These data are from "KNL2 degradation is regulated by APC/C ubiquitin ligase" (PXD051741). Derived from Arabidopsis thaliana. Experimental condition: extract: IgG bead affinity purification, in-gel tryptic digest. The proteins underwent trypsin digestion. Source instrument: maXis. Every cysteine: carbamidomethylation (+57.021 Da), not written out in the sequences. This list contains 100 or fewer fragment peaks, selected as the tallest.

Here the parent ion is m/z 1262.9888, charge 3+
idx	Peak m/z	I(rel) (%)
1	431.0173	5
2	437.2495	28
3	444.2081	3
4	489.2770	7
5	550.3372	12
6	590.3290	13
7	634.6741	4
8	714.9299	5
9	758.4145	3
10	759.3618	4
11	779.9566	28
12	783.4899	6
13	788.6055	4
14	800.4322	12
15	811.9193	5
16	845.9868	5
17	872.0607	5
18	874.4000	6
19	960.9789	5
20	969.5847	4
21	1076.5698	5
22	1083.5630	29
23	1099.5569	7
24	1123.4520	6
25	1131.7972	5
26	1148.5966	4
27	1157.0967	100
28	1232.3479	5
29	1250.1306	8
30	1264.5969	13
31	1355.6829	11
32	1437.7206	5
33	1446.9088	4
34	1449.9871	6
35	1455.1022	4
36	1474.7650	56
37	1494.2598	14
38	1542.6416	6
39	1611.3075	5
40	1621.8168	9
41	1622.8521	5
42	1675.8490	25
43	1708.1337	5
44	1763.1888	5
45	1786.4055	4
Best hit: GVVLTHGNLIANVAGSSVEAEFFPSDVYISYLPLAH
Assignment confidence: toss-up
Close rivals: none in contention
Precursor neutral mass: 3785.945 Da
Marked peaks: y4 = 437.2495; y5 = 550.3372; y7 = 800.4322; y9 = 1076.5698; b22++ = 1083.5630; b23-NH3++ = 1148.5966; b23++ = 1157.0967; b28++ = 1437.7206; y13 = 1474.7650; b29++ = 1494.2598; y14 = 1621.8168; b32++ = 1675.8490